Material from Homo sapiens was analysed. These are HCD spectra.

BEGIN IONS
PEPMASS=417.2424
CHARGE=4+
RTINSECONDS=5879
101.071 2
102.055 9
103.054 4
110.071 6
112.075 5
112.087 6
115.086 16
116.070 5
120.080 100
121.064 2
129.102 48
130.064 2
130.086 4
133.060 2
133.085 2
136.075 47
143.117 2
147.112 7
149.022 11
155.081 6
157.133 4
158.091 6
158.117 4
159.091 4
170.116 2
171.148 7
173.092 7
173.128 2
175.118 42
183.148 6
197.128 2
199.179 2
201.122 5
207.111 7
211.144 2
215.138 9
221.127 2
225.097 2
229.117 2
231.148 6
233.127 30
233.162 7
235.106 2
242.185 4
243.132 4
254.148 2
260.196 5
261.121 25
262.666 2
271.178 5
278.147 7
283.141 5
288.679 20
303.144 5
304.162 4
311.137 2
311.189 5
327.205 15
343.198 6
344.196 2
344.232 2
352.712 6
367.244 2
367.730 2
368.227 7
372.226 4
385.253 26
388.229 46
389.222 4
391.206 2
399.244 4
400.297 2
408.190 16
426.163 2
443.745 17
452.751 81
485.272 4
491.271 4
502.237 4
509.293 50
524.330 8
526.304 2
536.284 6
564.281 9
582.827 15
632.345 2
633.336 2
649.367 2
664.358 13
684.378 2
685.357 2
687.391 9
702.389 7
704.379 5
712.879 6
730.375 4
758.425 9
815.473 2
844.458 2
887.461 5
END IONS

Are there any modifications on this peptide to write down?
Nope.

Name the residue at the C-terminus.
The residue is arginine (R).

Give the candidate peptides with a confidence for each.
1) LKPYFLEAYRPIR (near certain)

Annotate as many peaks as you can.
102.055 -> imm. E; 112.087 -> imm. R-NH3; 120.080 -> imm. F; 136.075 -> imm. Y; 158.091 -> y1-NH3; 175.118 -> y1; 183.148 -> int(PI-CO); 207.111 -> int(AY-CO); 211.144 -> int(PI); 215.138 -> int(LE-CO); 233.127 -> int(PY-CO); 235.106 -> int(AY); 242.185 -> b2; 243.132 -> int(LE); 261.121 -> int(PY); 262.666 -> y4-NH3(2+); 271.178 -> y4(2+); 283.141 -> int(YF-CO); 311.137 -> int(YF); 344.196 -> y5-NH3(2+); 352.712 -> y5(2+); 367.244 -> y3-H2O; 368.227 -> y3-NH3; 385.253 -> y3; 388.229 -> y6(2+); 391.206 -> int(AYR); 408.190 -> int(PYF); 443.745 -> y7-H2O(2+); 452.751 -> y7(2+); 485.272 -> b4-NH3; 509.293 -> y8(2+); 524.330 -> y4-NH3; 536.284 -> int(KPYF); 582.827 -> y9(2+); 632.345 -> b5-NH3; 649.367 -> b5; 664.358 -> y10(2+); 687.391 -> y5-NH3; 712.879 -> y11(2+); 758.425 -> y6-NH3; 887.461 -> y7-NH3

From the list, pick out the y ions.
y1, y3, y4, y5, y6, y7, y8, y9, y10 and y11.

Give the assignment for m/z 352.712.
The signal at m/z 352.712 corresponds to y5(2+), namely the last 5 residues (YRPIR), charge 2+.